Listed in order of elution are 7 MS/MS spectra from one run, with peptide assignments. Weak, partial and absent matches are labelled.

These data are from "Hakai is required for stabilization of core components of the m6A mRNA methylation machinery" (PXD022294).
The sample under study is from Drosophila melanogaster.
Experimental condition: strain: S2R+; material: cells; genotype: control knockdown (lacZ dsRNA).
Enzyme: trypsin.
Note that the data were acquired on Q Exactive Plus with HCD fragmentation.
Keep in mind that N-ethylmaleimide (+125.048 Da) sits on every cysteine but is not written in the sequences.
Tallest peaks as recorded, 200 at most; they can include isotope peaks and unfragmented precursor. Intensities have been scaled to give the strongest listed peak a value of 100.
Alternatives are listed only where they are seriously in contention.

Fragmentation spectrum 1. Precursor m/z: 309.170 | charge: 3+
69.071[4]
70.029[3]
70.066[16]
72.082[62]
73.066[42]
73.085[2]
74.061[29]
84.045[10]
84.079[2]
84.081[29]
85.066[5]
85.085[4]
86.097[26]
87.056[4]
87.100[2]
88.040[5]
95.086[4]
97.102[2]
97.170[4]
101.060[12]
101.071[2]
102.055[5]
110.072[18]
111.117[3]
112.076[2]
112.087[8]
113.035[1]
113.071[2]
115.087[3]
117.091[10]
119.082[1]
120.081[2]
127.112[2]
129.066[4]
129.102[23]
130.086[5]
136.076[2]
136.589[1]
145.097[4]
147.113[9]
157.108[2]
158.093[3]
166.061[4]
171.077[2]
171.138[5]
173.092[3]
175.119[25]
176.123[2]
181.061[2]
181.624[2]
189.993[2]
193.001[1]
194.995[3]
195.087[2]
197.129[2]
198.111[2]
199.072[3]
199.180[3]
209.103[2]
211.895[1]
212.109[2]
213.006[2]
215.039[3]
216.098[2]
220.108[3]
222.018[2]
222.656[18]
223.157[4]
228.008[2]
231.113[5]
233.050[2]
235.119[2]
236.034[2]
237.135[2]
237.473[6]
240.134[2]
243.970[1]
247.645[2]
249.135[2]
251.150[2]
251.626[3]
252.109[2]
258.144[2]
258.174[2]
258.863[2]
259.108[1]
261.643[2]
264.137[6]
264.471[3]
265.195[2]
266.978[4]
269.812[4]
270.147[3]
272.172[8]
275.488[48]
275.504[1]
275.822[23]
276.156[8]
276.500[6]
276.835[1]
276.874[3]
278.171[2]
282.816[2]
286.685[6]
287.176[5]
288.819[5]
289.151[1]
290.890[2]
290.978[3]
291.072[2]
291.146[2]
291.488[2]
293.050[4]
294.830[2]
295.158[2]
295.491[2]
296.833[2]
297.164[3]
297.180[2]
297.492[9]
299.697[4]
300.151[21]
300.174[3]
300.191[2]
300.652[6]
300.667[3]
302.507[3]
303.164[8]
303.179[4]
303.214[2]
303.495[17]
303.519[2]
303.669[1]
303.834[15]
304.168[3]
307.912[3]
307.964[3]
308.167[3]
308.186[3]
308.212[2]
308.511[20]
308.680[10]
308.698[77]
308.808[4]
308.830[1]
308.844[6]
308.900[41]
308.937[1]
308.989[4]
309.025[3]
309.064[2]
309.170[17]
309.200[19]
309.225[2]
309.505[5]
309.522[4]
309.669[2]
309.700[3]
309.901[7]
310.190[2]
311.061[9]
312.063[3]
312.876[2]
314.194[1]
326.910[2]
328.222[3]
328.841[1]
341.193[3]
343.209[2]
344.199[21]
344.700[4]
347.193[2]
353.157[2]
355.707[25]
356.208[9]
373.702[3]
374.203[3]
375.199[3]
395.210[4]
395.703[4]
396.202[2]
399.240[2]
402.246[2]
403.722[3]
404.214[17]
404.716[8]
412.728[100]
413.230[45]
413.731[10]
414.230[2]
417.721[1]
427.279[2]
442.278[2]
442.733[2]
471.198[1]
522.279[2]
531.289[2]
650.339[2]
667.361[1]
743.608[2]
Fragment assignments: 74.061 a1, 84.045 imm. E-18, 86.097 imm. L/I, 87.056 imm. N, 87.100 imm. L/I M+1, 102.055 imm. E, 110.072 imm. H, 112.087 imm. R-17, 157.108 y1-18, 158.093 y1-17, 175.119 y1, 176.123 y1 M+1, 199.072 b2-17, 216.098 b2, 222.656 y3^2, 223.157 y3^2 M+1, 237.473 y5^3, 275.488 y6^3, 275.822 y6^3 M+1, 276.156 y6^3 M+2, 278.171 y4-18^2, 287.176 y4^2, 303.164 precursor-18^3, 303.495 precursor-17^3, 309.170 precursor^3, 309.505 precursor^3 M+1, 314.194 y2-17, 347.193 y5-17^2, 353.157 b3, 355.707 y5^2, 356.208 y5^2 M+1, 403.722 y6-18^2, 404.214 y6-17^2, 404.716 y6-17^2 M+1, 412.728 y6^2, 413.230 y6^2 M+1, 413.731 y6^2 M+2, 414.230 y6^2 M+3, 427.279 y3-17
Candidate sequences:
- TNHEIRR: fairly high
Modified residues: none
Protein match: Mediator of RNA polymerase II transcription subunit 12 (kto, Q9VW47)
Taxon: Drosophila melanogaster

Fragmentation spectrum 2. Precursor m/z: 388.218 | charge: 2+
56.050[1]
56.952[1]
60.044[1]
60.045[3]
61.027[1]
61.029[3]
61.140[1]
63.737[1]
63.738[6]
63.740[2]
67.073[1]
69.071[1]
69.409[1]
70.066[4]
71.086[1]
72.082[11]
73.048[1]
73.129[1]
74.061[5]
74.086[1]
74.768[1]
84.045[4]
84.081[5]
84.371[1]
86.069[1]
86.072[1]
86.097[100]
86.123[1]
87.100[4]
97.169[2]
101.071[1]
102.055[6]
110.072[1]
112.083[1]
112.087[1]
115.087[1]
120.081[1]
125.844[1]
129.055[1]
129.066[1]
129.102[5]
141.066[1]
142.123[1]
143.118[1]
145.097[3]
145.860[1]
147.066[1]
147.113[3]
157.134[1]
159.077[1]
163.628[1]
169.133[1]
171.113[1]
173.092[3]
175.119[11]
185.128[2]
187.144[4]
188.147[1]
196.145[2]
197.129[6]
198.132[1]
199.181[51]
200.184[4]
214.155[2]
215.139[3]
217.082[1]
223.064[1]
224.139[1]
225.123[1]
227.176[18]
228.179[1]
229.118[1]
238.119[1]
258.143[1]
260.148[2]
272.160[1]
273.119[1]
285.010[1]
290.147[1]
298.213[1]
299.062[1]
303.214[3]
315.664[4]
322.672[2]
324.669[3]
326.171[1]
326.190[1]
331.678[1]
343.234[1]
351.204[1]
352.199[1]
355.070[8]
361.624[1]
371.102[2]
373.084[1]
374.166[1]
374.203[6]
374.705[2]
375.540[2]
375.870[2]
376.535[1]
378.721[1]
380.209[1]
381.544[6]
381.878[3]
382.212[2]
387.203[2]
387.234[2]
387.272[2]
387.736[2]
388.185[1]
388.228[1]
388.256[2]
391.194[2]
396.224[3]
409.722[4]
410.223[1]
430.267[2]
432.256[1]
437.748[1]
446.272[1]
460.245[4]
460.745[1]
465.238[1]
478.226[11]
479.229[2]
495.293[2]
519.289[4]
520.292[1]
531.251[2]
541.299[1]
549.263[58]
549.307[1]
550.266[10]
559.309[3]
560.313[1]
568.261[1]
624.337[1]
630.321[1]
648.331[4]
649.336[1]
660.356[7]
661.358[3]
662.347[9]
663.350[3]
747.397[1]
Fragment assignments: 60.044 imm. S, 74.061 imm. T, 86.097 imm. L/I, 87.100 imm. L/I M+1, 112.087 imm. R-17, 141.066 internal-AS-18, 157.134 internal-LA-28, 159.077 internal-AS, 175.119 y1, 185.128 internal-LA, 199.181 a2, 200.184 a2 M+1, 217.082 internal-TD, 227.176 b2, 228.179 b2 M+1, 272.160 internal-LAS, 273.119 y2-17, 290.147 y2, 298.213 b3, 322.672 y6-18^2, 331.678 y6^2, 374.166 y3-17, 391.194 y3, 478.226 y4, 479.229 y4 M+1, 531.251 y5-18, 549.263 y5, 550.266 y5 M+1, 662.347 y6, 663.350 y6 M+1
Candidate sequences:
- LLASTDR: medium

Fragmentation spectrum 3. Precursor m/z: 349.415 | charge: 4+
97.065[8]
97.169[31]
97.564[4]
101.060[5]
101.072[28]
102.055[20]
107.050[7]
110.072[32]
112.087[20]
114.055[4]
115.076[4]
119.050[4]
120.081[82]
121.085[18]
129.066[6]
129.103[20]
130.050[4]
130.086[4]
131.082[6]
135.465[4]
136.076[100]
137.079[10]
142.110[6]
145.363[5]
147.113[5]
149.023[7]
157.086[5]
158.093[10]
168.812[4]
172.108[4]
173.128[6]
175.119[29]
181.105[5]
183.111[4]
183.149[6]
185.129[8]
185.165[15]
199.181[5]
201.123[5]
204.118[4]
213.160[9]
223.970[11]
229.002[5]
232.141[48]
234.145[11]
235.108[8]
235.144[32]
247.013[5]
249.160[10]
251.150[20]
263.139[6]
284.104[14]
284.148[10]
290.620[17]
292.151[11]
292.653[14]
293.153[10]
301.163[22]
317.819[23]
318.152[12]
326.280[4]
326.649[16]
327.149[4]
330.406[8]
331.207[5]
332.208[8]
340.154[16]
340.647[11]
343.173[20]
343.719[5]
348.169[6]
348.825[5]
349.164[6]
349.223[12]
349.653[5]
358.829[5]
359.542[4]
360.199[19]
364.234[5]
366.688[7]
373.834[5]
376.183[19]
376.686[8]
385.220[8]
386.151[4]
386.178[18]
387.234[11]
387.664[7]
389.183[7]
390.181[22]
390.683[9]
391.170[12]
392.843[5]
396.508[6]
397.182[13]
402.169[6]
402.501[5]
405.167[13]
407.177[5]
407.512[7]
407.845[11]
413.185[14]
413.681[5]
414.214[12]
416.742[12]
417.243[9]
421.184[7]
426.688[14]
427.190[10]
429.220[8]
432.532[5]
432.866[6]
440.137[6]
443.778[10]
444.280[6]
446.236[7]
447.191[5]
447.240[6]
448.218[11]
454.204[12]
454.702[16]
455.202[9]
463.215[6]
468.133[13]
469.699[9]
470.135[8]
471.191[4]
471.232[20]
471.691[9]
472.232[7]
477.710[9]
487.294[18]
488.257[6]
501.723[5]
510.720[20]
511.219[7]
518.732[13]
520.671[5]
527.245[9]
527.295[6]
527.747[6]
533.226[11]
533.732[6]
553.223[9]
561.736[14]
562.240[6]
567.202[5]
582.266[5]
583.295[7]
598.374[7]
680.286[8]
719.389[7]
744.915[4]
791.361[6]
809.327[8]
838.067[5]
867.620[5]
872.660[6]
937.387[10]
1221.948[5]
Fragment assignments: none made
Candidate sequences: not identified

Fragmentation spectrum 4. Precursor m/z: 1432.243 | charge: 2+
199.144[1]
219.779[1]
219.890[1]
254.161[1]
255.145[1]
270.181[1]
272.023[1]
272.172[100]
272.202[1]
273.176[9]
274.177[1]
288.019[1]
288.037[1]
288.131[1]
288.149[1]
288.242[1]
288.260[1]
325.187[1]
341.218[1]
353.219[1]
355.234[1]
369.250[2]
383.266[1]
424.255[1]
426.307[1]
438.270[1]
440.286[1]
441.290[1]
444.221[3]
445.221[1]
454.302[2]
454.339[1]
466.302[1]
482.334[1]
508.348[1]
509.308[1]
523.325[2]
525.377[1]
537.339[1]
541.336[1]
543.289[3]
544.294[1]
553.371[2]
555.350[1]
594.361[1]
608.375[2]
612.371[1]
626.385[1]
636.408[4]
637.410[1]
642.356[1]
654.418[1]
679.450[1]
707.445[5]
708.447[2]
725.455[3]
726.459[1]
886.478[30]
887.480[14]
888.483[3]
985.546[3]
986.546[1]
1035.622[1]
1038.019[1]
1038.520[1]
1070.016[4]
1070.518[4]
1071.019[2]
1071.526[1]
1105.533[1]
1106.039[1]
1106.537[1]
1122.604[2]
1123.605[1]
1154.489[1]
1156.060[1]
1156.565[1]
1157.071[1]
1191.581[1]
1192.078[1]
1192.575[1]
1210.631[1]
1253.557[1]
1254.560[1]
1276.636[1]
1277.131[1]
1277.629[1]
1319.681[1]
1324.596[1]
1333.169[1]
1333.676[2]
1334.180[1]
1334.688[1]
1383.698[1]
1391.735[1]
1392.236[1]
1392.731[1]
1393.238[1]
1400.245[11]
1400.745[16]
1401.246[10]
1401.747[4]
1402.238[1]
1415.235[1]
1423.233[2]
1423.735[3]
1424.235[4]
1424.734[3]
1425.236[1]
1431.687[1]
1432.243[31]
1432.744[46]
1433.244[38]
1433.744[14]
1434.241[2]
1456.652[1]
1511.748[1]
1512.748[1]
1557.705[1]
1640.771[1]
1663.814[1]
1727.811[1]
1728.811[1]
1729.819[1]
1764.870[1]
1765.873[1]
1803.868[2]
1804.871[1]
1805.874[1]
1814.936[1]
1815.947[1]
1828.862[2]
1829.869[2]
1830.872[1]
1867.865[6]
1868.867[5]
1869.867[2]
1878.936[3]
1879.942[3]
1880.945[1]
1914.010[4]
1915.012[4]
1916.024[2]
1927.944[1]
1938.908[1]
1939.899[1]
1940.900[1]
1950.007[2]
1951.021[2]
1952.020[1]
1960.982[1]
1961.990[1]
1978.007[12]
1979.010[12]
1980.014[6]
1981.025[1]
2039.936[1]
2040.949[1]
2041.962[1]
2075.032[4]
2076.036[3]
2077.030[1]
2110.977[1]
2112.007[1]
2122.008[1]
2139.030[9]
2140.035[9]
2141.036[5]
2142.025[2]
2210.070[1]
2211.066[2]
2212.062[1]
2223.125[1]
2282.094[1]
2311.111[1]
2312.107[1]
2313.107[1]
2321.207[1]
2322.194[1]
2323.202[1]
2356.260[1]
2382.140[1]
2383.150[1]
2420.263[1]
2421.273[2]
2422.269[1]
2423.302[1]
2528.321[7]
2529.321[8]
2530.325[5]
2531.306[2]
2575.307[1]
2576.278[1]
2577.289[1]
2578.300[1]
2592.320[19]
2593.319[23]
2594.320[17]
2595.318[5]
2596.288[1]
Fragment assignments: none made
Candidate sequences: not identified

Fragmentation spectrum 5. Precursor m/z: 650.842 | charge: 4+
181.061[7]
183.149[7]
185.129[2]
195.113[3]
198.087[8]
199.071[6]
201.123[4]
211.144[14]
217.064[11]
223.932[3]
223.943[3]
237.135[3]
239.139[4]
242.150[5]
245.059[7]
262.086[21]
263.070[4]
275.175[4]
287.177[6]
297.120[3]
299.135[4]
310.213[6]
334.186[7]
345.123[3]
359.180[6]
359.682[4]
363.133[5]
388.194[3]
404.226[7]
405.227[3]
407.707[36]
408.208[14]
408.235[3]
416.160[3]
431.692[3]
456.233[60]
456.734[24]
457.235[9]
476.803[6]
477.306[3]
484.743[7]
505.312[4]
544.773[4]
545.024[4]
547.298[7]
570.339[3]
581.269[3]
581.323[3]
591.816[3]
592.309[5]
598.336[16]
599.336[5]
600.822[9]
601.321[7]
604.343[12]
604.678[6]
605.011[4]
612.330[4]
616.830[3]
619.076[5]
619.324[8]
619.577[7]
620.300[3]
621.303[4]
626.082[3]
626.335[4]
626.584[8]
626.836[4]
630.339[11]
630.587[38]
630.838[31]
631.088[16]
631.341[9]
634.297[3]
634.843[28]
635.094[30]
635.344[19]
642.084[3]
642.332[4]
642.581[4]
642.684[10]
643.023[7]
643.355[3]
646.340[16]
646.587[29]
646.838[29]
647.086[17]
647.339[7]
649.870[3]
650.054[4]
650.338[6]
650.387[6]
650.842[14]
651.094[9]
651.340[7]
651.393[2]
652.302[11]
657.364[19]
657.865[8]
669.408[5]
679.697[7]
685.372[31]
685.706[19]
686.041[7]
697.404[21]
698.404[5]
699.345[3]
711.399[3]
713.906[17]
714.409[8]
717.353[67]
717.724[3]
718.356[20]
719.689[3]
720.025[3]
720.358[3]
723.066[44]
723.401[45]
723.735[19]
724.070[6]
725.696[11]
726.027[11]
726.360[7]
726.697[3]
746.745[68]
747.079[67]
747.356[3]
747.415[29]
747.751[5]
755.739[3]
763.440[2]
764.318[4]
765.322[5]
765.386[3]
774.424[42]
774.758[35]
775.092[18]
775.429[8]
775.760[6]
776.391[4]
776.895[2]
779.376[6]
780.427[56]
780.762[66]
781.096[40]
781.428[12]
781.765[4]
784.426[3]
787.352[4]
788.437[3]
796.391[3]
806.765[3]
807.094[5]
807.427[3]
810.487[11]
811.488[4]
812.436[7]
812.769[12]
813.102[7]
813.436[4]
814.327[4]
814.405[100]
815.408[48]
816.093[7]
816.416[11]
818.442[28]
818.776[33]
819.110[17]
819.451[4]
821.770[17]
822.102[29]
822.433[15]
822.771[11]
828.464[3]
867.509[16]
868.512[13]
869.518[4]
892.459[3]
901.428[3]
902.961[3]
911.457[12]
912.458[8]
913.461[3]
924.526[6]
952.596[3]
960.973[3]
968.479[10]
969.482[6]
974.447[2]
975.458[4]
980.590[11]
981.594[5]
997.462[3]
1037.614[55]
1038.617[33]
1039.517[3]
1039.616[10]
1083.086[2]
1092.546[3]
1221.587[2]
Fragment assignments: 198.087 b2-64, 245.059 b2-17, 262.086 b2, 287.177 y4^2, 299.135 b3-64, 345.123 b3-18, 363.133 b3, 416.160 b4-18, 591.816 y9-18^2, 592.309 y9-17^2, 600.822 y9^2, 601.321 y9^2 M+1, 604.343 y14^3, 604.678 y14^3 M+1, 605.011 y14^3 M+2, 634.843 precursor-64^4, 635.094 precursor-64^4 M+1, 635.344 precursor-64^4 M+2, 642.684 y15^3, 643.023 y15^3 M+1, 643.355 y15^3 M+2, 646.340 precursor-18^4, 646.587 precursor-17^4, 646.838 precursor-17^4 M+1, 647.086 precursor-17^4 M+2, 647.339 precursor-17^4 M+3, 650.842 precursor^4, 651.094 precursor^4 M+1, 651.340 precursor^4 M+2, 657.364 y10^2, 657.865 y10^2 M+1, 685.372 y16^3, 685.706 y16^3 M+1, 686.041 y16^3 M+2, 713.906 y11^2, 714.409 y11^2 M+1, 723.066 y17^3, 723.401 y17^3 M+1, 723.735 y17^3 M+2, 724.070 y17^3 M+3, 746.745 y18^3, 747.079 y18^3 M+1, 747.415 y18^3 M+2, 747.751 y18^3 M+3, 763.440 y12^2, 780.427 y19^3, 780.762 y19^3 M+1, 781.096 y19^3 M+2, 781.428 y19^3 M+3, 818.442 y20^3, 818.776 y20^3 M+1, 819.110 y20^3 M+2, 819.451 y20^3 M+3
Candidate sequences:
- M(+15.99)NTALQDREVILQQEIERLER: fairly high
Modified residues: oxidation on M1
Protein match: Short stop, isoform H (shot, A1Z9J3)
Taxon: Drosophila melanogaster
Probably mixed in: SLFLHVIGLGPPPTDTQR [z=3] - 201.123 b2, 404.226 y3, 598.336 b5, 620.300 y5, 697.404 b6, 717.353 y6, 810.487 b7, 814.405 y7, 867.509 b8, 911.457 y8, 968.479 y9, 980.590 b9, 1037.614 b10

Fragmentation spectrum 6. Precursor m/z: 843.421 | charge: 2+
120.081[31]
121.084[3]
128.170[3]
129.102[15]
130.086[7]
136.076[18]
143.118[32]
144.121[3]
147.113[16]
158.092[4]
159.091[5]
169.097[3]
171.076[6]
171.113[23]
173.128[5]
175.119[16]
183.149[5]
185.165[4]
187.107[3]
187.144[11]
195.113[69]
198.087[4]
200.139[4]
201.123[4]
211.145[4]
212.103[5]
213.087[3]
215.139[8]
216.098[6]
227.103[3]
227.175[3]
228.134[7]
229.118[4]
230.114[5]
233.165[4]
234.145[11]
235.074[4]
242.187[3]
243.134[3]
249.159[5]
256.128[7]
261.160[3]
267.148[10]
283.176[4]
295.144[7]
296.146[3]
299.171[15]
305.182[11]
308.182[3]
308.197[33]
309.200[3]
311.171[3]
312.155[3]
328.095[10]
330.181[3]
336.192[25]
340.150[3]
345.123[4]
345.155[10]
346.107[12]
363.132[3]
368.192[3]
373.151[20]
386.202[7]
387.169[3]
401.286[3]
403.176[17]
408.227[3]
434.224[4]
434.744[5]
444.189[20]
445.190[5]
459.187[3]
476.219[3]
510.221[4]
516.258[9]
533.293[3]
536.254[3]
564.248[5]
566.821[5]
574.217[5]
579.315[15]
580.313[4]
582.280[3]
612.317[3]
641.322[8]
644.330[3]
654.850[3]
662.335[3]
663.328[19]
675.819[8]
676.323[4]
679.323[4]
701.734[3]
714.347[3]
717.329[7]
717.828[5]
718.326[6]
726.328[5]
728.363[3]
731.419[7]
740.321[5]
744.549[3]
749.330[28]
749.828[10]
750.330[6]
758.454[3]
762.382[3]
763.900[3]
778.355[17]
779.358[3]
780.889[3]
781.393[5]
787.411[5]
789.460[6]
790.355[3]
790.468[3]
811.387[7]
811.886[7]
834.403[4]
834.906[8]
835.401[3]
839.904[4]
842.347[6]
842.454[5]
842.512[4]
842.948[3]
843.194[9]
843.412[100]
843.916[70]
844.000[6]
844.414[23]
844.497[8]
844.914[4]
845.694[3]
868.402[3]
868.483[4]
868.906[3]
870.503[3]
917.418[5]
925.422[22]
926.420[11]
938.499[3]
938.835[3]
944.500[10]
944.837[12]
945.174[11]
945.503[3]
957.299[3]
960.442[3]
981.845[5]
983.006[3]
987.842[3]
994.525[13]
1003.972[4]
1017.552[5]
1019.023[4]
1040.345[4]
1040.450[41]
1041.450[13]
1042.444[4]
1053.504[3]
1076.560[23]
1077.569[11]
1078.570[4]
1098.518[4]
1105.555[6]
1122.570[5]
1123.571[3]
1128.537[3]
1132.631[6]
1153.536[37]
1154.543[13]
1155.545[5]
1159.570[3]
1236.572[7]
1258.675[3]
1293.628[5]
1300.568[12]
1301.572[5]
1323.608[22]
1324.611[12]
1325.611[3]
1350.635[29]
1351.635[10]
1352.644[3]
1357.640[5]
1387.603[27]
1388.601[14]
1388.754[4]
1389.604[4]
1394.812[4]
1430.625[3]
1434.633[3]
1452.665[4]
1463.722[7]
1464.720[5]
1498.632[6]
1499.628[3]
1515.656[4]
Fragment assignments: none made
Candidate sequences: unassigned
Seems to contain ions of: AVQSM(+15.99)LDFDFICR [z=2] - 171.113 b2, 175.119 y1, 299.171 b3, 386.202 b4, 403.176 y2, 516.258 y3, 663.328 y4, 778.355 y5, 925.422 y6, 1040.450 y7, 1153.536 y8, 1300.568 y9, 1387.603 y10, 1515.656 y11

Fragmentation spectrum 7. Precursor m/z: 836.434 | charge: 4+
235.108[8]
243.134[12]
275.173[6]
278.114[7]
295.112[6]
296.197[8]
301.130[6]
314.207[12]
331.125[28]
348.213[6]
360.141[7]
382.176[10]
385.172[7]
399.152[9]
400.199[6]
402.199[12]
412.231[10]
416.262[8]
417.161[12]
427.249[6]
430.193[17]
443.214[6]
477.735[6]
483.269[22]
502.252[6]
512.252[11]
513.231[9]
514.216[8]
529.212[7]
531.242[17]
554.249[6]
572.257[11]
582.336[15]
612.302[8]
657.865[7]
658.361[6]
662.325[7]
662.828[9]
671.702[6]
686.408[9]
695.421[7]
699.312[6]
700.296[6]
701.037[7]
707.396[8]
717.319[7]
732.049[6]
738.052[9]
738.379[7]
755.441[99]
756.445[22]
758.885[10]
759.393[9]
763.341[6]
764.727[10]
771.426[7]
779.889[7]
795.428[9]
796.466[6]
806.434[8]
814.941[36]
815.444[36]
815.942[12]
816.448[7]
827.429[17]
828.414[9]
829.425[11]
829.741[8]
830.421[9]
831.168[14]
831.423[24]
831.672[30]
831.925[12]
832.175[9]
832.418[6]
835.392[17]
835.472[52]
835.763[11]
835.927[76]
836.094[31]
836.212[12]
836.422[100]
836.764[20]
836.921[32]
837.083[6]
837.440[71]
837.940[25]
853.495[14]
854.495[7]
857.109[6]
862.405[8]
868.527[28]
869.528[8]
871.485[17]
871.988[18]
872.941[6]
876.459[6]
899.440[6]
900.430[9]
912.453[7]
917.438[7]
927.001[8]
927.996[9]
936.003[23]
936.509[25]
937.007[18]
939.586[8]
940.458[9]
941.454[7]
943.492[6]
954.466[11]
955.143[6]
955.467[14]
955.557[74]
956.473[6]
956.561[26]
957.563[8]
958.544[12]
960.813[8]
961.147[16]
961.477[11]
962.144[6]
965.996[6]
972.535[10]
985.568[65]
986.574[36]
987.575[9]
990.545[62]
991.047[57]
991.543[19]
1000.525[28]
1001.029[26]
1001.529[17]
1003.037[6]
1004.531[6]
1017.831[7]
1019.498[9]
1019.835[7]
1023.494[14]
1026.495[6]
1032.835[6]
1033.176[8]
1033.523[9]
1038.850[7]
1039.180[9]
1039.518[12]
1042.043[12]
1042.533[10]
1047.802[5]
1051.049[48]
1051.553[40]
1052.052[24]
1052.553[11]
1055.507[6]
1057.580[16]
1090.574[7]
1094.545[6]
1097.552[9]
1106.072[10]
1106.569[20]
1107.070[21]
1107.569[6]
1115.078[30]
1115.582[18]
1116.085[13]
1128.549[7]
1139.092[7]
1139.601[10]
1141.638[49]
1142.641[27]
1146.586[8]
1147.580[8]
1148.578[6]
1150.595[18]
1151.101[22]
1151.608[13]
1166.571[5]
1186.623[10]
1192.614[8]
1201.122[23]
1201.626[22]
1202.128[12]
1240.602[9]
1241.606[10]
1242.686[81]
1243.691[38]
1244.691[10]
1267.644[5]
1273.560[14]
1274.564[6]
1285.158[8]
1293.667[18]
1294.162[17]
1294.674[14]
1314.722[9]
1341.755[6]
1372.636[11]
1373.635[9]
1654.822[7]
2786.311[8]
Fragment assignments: none made
Candidate sequences: unassigned